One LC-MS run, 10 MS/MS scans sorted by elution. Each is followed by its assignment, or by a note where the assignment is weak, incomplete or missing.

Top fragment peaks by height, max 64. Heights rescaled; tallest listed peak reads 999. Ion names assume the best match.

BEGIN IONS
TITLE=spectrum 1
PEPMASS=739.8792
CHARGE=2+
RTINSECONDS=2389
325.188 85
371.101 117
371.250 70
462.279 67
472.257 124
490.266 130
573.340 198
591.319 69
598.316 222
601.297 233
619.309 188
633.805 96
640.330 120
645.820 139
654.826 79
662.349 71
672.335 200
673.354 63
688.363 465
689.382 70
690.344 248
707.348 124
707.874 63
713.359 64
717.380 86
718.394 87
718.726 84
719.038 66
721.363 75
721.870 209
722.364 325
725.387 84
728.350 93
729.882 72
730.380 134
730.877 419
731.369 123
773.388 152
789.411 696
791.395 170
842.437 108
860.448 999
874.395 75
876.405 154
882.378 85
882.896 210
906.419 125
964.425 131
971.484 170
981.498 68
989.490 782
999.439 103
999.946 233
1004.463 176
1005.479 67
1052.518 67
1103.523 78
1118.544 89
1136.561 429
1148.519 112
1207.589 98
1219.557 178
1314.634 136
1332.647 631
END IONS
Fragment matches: 325.188: b4-H2O, 472.257: b5-H2O, 490.266: b5, 573.340: y5, 591.319: a6, 601.297: b6-H2O, 619.309: b6, 645.820: y12-H2O²⁺, 654.826: y12²⁺, 662.349: a7, 672.335: b7-H2O, 688.363: y6, 690.344: b7, 730.877: prec-H2O²⁺, 731.369: prec-NH3²⁺, 773.388: b8-H2O, 789.411: y7, 791.395: b8, 842.437: y8-H2O, 860.448: y8, 906.419: b9, 971.484: y9-H2O, 989.490: y9, 1118.544: y10-H2O, 1136.561: y10, 1148.519: b11, 1207.589: y11, 1219.557: b12, 1314.634: b13-H2O, 1332.647: b13
Proposed sequence: GLTAFEATDNQAIK
Match confidence: near certain, 99%

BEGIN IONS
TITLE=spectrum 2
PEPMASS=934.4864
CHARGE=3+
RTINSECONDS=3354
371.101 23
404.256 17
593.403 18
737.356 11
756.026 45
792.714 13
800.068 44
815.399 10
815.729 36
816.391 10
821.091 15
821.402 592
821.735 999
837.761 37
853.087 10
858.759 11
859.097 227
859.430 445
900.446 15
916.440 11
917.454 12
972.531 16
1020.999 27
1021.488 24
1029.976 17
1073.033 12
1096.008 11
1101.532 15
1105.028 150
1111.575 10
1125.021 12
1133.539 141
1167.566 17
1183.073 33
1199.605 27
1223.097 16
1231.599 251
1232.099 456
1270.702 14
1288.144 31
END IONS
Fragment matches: 404.256: y4, 593.403: b6, 821.402: y23³⁺, 821.735: y23³⁺ 13C, 859.097: y24³⁺, 859.430: y24³⁺ 13C, 1073.033: y20-CH4SO²⁺, 1105.028: y20²⁺, 1125.021: y21-NH3²⁺, 1133.539: y21²⁺, 1183.073: y22²⁺, 1199.605: b22²⁺, 1223.097: y23-NH3²⁺, 1231.599: y23²⁺, 1232.099: y23²⁺ 13C, 1288.144: y24²⁺
Proposed sequence: LILPVGPAGGN[Deamidated]QM[Oxidation]LEQYDKLQDGSIK
Match confidence: long shot, 25%
Other contenders: LILPVGPAGGNQ[Deamidated]M[Oxidation]LEQYDKLQDGSIK - long shot, 20%; LILPVGPAGGNQM[Oxidation]LEQ[Deamidated]YDKLQDGSIK - long shot, 20%; LILPVGPAGGNQM[Oxidation]LEQYDKLQ[Deamidated]DGSIK - long shot, 20%
Same sequence; the site is what is uncertain.

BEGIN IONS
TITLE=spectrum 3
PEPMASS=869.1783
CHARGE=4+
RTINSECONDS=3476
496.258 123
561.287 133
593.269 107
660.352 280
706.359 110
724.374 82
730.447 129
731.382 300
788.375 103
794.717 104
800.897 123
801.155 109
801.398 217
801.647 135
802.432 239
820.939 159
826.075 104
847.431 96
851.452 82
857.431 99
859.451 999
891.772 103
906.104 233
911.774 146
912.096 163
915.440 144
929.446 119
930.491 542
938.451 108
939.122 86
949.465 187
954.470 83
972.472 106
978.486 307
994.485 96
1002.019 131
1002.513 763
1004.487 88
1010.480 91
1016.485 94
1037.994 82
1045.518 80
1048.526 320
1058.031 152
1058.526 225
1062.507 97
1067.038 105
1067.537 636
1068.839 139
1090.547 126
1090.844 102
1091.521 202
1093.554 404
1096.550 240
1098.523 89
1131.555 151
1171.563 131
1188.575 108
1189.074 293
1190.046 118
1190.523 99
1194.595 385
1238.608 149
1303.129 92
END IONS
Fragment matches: 561.287: y5, 660.352: y6, 800.897: y30⁴⁺, 801.155: y30⁴⁺ 13C, 801.398: y30⁴⁺ 13C2, 801.647: y30⁴⁺ 13C3, 802.432: y8, 820.939: y16²⁺, 826.075: y23³⁺, 851.452: b8-H2O, 859.451: y9, 911.774: y25³⁺, 930.491: y10, 949.465: y26³⁺, 978.486: y27³⁺, 1002.513: y19²⁺, 1048.526: y29³⁺, 1058.031: y20-H2O²⁺, 1058.526: y20-NH3²⁺, 1067.038: y20²⁺, 1067.537: y30³⁺, 1090.844: b30³⁺, 1093.554: y11, 1096.550: y31³⁺, 1131.555: y21²⁺, 1189.074: y22²⁺, 1194.595: y12, 1238.608: y23²⁺, 1303.129: y24²⁺
Proposed sequence: WSGPLSLQEVDEQ[Deamidated]PQ[Deamidated]HPLHVTYAGAAVDELGK
Match confidence: near certain, 98%

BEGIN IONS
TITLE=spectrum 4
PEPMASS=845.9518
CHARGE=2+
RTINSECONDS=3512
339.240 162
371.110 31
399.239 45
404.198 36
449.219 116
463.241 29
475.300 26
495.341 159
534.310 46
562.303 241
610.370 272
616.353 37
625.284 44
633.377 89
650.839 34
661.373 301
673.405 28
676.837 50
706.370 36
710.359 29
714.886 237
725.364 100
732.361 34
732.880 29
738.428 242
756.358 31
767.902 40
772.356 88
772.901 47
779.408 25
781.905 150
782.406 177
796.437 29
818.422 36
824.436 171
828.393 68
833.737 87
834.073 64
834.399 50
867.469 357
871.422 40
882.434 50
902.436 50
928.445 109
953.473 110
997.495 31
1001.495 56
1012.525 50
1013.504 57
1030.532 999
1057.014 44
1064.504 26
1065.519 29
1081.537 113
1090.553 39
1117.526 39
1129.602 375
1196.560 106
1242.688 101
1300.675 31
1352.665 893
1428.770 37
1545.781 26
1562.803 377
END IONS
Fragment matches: none made
Proposed sequence: no reliable match

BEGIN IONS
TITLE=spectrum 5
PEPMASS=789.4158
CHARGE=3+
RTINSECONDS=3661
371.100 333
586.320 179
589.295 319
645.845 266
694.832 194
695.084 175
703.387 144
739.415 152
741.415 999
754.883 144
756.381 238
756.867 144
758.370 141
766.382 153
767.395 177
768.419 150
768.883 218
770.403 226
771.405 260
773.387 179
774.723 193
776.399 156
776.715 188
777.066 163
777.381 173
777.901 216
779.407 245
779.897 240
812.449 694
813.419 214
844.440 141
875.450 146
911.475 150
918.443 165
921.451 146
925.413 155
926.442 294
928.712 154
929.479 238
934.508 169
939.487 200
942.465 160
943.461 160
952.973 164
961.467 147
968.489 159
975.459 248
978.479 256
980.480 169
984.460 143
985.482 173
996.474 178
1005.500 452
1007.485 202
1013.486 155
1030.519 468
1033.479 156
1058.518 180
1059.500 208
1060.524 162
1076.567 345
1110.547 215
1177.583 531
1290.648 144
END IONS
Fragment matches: 586.320: b10-H2O²⁺, 589.295: y10²⁺, 645.845: y11²⁺, 741.415: y7, 768.883: b12-H2O²⁺, 777.901: b12²⁺, 812.449: y8, 813.419: b13²⁺, 911.475: b8-H2O, 929.479: b8, 961.467: b16-NH3²⁺, 996.474: b17-H2O²⁺, 1005.500: b17²⁺, 1013.486: y9-NH3, 1030.519: y9, 1076.567: b9, 1110.547: b19²⁺, 1177.583: y10, 1290.648: y11
Proposed sequence: ESKKEDLVFIFW[Dioxidation]APESAPLK
Match confidence: toss-up, 40%

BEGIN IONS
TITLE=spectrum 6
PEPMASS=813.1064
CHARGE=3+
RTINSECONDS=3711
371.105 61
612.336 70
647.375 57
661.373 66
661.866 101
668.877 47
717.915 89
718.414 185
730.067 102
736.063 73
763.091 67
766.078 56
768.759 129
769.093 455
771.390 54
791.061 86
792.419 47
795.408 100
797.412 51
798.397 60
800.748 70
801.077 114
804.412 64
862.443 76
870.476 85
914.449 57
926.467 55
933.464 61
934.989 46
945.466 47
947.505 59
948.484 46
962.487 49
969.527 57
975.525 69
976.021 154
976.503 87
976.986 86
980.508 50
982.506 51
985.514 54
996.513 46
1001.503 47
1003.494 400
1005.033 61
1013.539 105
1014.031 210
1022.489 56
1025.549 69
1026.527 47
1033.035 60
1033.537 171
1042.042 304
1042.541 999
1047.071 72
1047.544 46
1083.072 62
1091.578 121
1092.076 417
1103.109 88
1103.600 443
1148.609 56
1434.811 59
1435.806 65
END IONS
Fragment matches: 661.373: b14²⁺, 717.915: b15²⁺, 976.021: y18-H2O²⁺, 976.503: y18-NH3²⁺, 1003.494: y9, 1005.033: y19-NH3²⁺, 1013.539: y19²⁺, 1033.035: y20-H2O²⁺, 1033.537: y20-NH3²⁺, 1042.042: y20²⁺, 1083.072: y21-NH3²⁺, 1091.578: y21²⁺, 1103.109: b22²⁺, 1434.811: b15, 1435.806: b15 13C
Proposed sequence: AALVGGTTMIIGHVLPDKETSLVD
Match confidence: very likely, 85%

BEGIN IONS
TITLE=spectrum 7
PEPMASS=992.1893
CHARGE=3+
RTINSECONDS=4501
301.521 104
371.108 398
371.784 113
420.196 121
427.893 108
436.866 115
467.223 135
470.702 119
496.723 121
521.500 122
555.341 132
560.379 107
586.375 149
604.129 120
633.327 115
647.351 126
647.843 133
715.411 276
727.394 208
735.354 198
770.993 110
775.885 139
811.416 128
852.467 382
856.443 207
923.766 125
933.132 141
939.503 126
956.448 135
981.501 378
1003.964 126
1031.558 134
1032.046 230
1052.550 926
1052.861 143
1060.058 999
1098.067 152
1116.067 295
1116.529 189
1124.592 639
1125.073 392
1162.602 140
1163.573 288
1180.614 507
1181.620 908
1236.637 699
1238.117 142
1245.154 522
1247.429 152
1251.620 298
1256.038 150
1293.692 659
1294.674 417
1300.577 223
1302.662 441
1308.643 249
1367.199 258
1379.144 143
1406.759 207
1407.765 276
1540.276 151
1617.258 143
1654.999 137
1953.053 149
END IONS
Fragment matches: 586.375: y5, 647.351: y11²⁺, 715.411: y6, 727.394: b6, 735.354: b13²⁺, 775.885: b14-H2O²⁺, 852.467: y7, 856.443: b7, 981.501: y8, 1031.558: y18²⁺, 1052.550: y9, 1060.058: y19²⁺, 1116.067: y20-NH3²⁺, 1124.592: y20²⁺, 1162.602: y10-H2O, 1163.573: y10-NH3, 1180.614: y10, 1236.637: y22-NH3²⁺, 1245.154: y22²⁺, 1251.620: b22²⁺, 1293.692: y11, 1302.662: y23²⁺, 1308.643: b23²⁺, 1367.199: y24²⁺, 1406.759: y12, 1407.765: y12 13C
Proposed sequence: KLEDQLQ[Deamidated]GGQLEEVILQAEHELNLAR
Match confidence: near certain, 98%

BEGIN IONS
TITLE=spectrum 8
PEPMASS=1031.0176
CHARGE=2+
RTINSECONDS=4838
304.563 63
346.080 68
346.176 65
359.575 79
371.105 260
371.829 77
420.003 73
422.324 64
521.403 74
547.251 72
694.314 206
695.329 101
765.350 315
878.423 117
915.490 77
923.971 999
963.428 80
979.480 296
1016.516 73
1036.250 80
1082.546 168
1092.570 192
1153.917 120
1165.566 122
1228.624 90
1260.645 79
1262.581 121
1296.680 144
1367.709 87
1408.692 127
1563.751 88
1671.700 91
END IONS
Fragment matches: 547.251: y4, 694.314: y5, 765.350: y6, 878.423: y7, 923.971: y16²⁺, 979.480: y8, 1082.546: b10, 1092.570: y9, 1165.566: b11-H2O, 1296.680: b12, 1367.709: b13
Proposed sequence: DVPWGVDSLITLAFQDQ[Deamidated]R
Match confidence: toss-up, 50%
Other contenders: DVPWGVDSLITLAFQ[Deamidated]DQR - toss-up, 40%
Same sequence; the site is what is uncertain.

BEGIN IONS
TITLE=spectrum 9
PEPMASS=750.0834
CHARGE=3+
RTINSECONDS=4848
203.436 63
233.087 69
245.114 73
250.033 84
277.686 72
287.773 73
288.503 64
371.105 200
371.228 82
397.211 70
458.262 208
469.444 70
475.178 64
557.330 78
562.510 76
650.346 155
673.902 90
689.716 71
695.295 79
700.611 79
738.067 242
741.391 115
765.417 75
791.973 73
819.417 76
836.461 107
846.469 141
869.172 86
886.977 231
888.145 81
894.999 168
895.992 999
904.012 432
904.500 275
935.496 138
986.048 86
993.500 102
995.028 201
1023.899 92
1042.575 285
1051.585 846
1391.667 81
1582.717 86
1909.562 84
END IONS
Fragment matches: 458.262: y4, 557.330: y5, 765.417: y7, 836.461: y8, 846.469: b17²⁺, 886.977: b18-H2O²⁺, 894.999: y18-H2O²⁺, 895.992: b18²⁺, 904.012: y18²⁺, 986.048: b20-H2O²⁺, 995.028: b20²⁺, 1042.575: b21-H2O²⁺, 1051.585: b21²⁺
Proposed sequence: QVDVPTLTGAFGILAAHVPTLQ
Match confidence: very likely, 90%

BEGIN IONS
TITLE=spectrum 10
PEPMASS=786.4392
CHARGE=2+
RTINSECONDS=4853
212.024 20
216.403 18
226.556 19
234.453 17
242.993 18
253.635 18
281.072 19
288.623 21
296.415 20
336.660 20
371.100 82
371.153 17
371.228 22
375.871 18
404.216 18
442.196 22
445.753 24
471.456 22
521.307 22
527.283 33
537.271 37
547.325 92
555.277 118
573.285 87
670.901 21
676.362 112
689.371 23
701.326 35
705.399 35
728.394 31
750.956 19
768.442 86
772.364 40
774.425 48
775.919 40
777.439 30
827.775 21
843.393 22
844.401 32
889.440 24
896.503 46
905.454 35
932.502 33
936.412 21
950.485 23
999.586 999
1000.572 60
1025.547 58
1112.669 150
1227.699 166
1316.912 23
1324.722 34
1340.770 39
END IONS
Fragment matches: 442.196: b5-H2O, 547.325: y4, 555.277: b6-H2O, 573.285: b6, 670.901: y11²⁺, 676.362: y5, 705.399: y12-H2O²⁺, 777.439: prec-H2O²⁺, 896.503: b9, 999.586: y8, 1025.547: b10, 1112.669: y9, 1227.699: y10, 1324.722: b12, 1340.770: y11
Proposed sequence: GSSIDLPLLEWLTK
Match confidence: near certain, 99%

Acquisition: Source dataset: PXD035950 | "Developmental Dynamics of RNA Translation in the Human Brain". The sample was taken from Homo sapiens. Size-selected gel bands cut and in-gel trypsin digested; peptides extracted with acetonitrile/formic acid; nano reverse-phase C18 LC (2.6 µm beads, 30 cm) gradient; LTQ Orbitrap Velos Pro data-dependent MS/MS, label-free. Conditions of this sample: material: cerebral cortex; time: adult. Enzyme used for proteolysis: trypsin. How were the spectra acquired? On LTQ Orbitrap Velos, using CID.